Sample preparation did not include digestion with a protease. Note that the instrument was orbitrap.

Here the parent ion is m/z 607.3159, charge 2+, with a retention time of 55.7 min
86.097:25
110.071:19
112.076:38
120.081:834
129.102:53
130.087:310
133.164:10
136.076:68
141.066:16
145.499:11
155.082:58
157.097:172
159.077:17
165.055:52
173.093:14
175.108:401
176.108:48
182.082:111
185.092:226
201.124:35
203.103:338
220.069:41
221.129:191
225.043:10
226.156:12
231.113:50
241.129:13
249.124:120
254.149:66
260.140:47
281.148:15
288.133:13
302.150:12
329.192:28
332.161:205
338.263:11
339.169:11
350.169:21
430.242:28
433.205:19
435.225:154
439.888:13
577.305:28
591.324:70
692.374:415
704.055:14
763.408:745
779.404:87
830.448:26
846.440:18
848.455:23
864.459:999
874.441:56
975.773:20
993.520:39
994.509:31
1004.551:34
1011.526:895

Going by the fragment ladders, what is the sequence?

The 2+ precursor ion, m/z 607.3159, has neutral mass 1212.617 Da.

Take water plus a proton (19.018) as the start and read the y series from the C-terminus:
y1 182.082: +163.064 = Y
y2 281.148: +99.066 = V
y4 435.225: +154.077 = a mass that would fit G + P
y5 591.324: +156.099 = R
y6 692.374: +101.050 = T
y7 763.408: +71.034 = A
y8 864.459: +101.051 = T
y9 1011.526: +147.067 = F
Remainder from the last y ion to MH+: 202.10 = possibly T + T

Stepping through the b ions from the N-terminus, beginning from a proton (1.007):
b2 203.103: +202.096 = a mass that would fit A + M, or C + V, or T + T
b3 350.169: +147.066 = F
b? 779.404: +429.235 = a gap (residues unknown)

Combined: <202.096>FTATR<154.077>VY. These steps give only the mass of each gap.

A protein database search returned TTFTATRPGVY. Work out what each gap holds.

TT weighs 202.095, for the gap of 202.096.
PG weighs 154.074, for the gap of 154.077.
Calculated mass 1212.614 Da; observed 1212.617 Da.

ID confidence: 99%
Fragment matches: {"Imm-F": 120.081, "int(GV-CO)": 129.102, "Imm-Y": 136.076, "int(PG)": 155.082, "int(GV)": 157.097, "int(TA)": 173.093, "a2": 175.108, "y1": 182.082, "b2-H2O": 185.092, "b2": 203.103, "int(TF-CO)": 221.129, "int(TF-H2O)": 231.113, "int(TF)": 249.124, "int(PGV)": 254.149, "y2": 281.148, "int(ATR)": 329.192, "b3-H2O": 332.161, "b3": 350.169, "int(TATR)": 430.242, "b4-H2O": 433.205, "y4": 435.225, "y5": 591.324, "y6": 692.374, "y7": 763.408, "b7": 779.404, "y8-H2O": 846.440, "y8": 864.459, "y9-H2O": 993.520, "y9-NH3": 994.509, "y9": 1011.526}